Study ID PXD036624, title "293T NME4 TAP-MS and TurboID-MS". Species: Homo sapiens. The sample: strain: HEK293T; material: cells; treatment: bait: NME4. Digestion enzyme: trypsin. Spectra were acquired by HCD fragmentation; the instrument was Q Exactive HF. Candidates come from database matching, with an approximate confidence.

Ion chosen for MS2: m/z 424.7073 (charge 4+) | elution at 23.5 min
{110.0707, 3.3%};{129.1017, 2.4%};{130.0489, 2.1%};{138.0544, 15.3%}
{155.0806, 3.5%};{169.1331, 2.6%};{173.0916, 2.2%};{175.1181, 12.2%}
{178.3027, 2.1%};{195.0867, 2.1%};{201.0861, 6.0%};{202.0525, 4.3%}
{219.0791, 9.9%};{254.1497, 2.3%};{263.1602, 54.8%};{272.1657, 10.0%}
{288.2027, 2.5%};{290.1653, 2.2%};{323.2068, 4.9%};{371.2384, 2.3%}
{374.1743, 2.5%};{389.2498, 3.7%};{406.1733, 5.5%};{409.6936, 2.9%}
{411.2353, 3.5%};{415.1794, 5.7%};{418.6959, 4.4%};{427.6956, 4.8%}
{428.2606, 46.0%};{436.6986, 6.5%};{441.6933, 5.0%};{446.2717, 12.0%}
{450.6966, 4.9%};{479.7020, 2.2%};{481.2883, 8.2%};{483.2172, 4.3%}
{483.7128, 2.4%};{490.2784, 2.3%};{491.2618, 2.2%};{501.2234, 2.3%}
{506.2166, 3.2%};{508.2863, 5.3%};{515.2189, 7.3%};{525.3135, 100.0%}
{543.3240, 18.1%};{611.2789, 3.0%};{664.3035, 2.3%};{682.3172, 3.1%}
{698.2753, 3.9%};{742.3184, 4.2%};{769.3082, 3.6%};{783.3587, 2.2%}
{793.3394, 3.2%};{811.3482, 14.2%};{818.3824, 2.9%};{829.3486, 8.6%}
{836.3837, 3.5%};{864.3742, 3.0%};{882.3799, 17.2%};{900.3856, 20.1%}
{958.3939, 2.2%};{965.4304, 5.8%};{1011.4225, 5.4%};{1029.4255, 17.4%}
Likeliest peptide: unidentified
Neutral mass: 1694.800 Da